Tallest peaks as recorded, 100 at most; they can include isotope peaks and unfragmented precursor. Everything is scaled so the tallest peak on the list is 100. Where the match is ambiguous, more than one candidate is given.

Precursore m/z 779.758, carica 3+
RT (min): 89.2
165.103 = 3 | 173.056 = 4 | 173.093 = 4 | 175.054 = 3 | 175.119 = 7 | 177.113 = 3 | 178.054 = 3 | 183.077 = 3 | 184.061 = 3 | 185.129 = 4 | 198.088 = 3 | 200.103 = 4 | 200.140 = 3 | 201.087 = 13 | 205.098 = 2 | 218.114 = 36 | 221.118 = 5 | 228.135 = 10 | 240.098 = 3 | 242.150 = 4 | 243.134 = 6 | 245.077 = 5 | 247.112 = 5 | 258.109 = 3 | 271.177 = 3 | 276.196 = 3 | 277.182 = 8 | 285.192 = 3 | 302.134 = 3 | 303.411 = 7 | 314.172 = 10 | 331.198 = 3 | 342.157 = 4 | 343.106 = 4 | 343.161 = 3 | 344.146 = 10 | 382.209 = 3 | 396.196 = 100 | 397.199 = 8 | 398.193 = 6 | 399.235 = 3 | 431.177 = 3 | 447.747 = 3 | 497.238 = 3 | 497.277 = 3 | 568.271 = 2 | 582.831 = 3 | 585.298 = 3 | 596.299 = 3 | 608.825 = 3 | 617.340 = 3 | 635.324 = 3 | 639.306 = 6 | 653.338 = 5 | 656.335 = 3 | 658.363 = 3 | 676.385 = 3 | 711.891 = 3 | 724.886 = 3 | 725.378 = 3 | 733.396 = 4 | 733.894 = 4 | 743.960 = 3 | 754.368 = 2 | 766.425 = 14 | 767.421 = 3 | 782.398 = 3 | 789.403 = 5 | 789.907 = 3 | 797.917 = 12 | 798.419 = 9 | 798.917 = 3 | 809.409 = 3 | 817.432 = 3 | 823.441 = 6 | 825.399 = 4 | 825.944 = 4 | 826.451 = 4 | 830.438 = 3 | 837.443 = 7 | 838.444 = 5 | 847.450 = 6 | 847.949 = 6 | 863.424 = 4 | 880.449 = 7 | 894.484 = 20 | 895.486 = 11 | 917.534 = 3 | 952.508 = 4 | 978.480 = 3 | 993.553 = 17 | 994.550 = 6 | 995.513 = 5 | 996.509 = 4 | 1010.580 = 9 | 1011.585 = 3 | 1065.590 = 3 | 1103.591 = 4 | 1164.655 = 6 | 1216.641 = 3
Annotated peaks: 200.103 [y2-H2O]; 201.087 [y2-NH3]; 205.098 [b2]; 218.114 [y2]; 228.135 [internal-GAV]; 242.150 [internal-IGA]; 302.134 [internal-SVD]; 314.172 [y3-NH3]; 331.198 [y3]; 342.157 [b3]; 344.146 [internal-VDE]; 399.235 [internal-GAVK(+43.01)]; 431.177 [internal-SVDE]; 447.747 [b9++]; 497.277 [b10++]; 582.831 [b11++]; 617.340 [b12-H2O++]; 653.338 [b6]; 724.886 [b14-NH3++]; 733.396 [b14++]; 733.894 [b14++ isotope]; 766.425 [b7]; 789.403 [b15-NH3++]; 789.907 [b15-NH3++ isotope]; 797.917 [b15++]; 798.419 [b15++ isotope]; 798.917 [b15++ 2nd isotope]; 823.441 [b8]; 847.450 [b16++]; 847.949 [b16++ isotope]; 894.484 [b9]; 895.486 [b9 isotope]; 993.553 [b10]; 994.550 [b10 isotope]; 995.513 [b19-NH3++]; 1164.655 [b11]
Sequence: FGHPTLIGAVK(+43.01)SVDEVIEALAQ
Match probability: 90%
Modifications: carbamylation on K11
Molecular formula: C105H169N27O33
Bonds covered: 13 of 21
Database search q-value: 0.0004
Residues whose order the peaks leave open: F1-G2, P4-L6, S12-D14, I17-A19, A21-Q22

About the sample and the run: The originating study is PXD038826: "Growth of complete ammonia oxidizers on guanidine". The sample under study is from Candidatus Nitrospira inopinata. Proteolysis was carried out with trypsin. Spectra were acquired by HCD fragmentation; the instrument was Q Exactive HF.